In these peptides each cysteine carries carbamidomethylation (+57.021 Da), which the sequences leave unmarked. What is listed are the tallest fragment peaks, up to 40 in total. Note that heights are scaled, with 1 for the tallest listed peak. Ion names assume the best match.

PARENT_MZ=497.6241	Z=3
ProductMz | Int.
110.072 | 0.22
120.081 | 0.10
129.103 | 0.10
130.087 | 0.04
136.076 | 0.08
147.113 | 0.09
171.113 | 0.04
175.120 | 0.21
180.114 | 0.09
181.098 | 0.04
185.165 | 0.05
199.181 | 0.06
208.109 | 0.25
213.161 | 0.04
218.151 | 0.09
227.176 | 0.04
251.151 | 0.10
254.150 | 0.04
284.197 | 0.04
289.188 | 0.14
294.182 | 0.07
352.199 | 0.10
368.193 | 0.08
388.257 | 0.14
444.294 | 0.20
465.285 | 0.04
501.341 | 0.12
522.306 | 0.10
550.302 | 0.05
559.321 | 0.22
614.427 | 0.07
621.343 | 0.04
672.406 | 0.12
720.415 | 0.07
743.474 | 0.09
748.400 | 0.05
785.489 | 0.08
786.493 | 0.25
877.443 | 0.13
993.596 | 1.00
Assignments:
- 147.113: y1 +K
- 218.151: y2 +A
- 289.188: y3 +A
- 388.257: y4 +V
- 501.341: y5 +L
- 614.427: y6 +L
- 743.474: y7 +E
- 352.199: b3 +TLH
- 465.285: b4 +L
- 522.306: b5 +G
- 748.400: b7 +PE
- 877.443: b8 +E
- 129.103: y1-H2O
- 130.087: y1-NH3
- 284.197: internal-LVA
- 110.072: imm H
Best candidate: TLHLGPEELLVAAK 99%
Modified residues: none; Chemical formula: C68H115N17O20; Mass error: +0.0 ppm; Matched intensity: 32%; Bonds covered: 10 of 13; Protein: Ferrous iron efflux protein F (SRIMR7_25110, A0ABY3Z586); Species: Streptomyces rimosus; Observed mass: 1489.850 Da

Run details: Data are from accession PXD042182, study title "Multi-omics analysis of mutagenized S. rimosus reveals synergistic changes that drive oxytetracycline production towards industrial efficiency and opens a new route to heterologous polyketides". This sample is of Streptomyces rimosus subsp. rimosus origin. Enzymatic digestion was performed using trypsin. The measurements were made on Q Exactive HF. Fragments with a clear isotope pattern were recalculated as singly charged ions.